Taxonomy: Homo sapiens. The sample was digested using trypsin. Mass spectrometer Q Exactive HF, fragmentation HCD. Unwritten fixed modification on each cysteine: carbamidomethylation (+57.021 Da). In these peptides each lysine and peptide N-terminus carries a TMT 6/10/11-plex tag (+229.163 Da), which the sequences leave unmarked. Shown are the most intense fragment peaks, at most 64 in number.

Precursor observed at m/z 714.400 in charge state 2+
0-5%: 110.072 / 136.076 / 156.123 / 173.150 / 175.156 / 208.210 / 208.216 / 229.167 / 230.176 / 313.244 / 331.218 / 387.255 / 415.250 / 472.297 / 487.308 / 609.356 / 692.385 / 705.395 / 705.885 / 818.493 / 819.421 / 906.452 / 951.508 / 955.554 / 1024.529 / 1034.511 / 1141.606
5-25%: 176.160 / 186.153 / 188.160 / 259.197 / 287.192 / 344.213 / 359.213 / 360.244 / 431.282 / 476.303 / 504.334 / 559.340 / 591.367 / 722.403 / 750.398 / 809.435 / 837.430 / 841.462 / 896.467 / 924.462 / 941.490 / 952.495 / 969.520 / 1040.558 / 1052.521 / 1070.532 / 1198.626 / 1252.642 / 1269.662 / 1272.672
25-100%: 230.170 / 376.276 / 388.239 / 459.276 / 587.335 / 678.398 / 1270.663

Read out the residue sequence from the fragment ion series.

In neutral form, the 2+ precursor at m/z 714.400 has a mass of 1426.785 Da.

y series (read from the C-terminus; start 19.018, water plus a proton):
y1 376.276: +357.258 = K(+229.16)
y2 504.334: +128.058 = Q
y3 591.367: +87.033 = S
y4 678.398: +87.031 = S
y5 841.462: +163.064 = Y
y6 969.520: +128.058 = Q
y7 1040.558: +71.038 = A
y8 1141.606: +101.048 = T
Delta mass, final y ion to intact peptide (MH+): 286.19 = G with the terminal +229.16

b series from the N-terminal end, starting value H+ (1.007):
b1 287.192: +286.185 = G with the terminal +229.16
b2 388.239: +101.047 = T
b3 459.276: +71.037 = A
b4 587.335: +128.059 = Q
b5 750.398: +163.063 = Y
b6 837.430: +87.032 = S
b7 924.462: +87.032 = S
b8 1052.521: +128.059 = Q
Last b ion to MH+ minus water: 357.26 = K(+229.16)

Match = GTAQYSSQK, mass (calc.) = 1426.782 Da.

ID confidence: confident
Peak assignments:
* 136.08 = Imm-Y
* 230.17 = intact tag
* 259.20 = a1
* 287.19 = b1
* 360.24 = a2
* 376.28 = y1
* 388.24 = b2
* 431.28 = a3
* 459.28 = b3
* 487.31 = y2-NH3
* 504.33 = y2
* 559.34 = a4
* 587.34 = b4
* 591.37 = y3
* 678.40 = y4
* 705.40 = parent-H2O++
* 705.89 = parent-NH3++
* 722.40 = a5
* 750.40 = b5
* 809.44 = a6
* 819.42 = b6-H2O
* 837.43 = b6
* 841.46 = y5
* 896.47 = a7
* 906.45 = b7-H2O
* 924.46 = b7
* 951.51 = y6-H2O
* 952.50 = y6-NH3
* 969.52 = y6
* 1024.53 = a8
* 1034.51 = b8-H2O
* 1040.56 = y7
* 1052.52 = b8
* 1141.61 = y8